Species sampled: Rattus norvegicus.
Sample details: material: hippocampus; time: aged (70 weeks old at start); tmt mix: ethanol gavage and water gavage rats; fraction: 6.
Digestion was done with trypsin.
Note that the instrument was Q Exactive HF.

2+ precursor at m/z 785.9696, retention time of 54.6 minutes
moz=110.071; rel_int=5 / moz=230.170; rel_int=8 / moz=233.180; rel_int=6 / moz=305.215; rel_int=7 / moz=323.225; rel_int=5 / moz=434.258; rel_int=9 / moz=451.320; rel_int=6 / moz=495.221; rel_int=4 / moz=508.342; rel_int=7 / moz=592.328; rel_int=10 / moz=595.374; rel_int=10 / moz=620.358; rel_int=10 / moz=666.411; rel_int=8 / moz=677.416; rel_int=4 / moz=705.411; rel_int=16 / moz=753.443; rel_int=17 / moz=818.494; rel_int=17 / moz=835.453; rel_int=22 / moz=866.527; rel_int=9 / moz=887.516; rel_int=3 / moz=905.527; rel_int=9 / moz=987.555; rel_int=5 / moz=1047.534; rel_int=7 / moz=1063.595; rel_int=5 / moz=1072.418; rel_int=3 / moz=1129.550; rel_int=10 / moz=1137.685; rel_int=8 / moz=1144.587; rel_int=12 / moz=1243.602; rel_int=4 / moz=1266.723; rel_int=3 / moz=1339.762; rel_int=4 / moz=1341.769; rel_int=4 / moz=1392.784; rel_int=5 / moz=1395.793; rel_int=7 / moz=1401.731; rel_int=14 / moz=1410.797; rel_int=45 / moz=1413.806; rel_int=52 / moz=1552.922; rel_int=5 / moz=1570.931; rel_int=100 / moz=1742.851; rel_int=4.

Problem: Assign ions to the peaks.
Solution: [(451.320, "y1"), (508.342, "y2"), (595.374, "y3"), (666.411, "y4"), (753.443, "y5"), (866.527, "y6"), (1137.685, "y9"), (434.258, "b1"), (592.328, "b3"), (705.411, "b4"), (818.494, "b5"), (905.527, "b6"), (1063.595, "b8"), (887.516, "b6-H2O"), (677.416, "a4"), (1570.931, "precursor"), (305.215, "whole tag")]

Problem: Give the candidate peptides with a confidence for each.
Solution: [+304.2071]-EGTLLSASGK[+304.2071], probability 99%

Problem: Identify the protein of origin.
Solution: Protein turtle homolog B (Igsf9b, D3ZB51), residues 176 to 185; the same sequence is also encoded elsewhere (other genes: 1).

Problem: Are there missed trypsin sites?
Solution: No missed cleavages.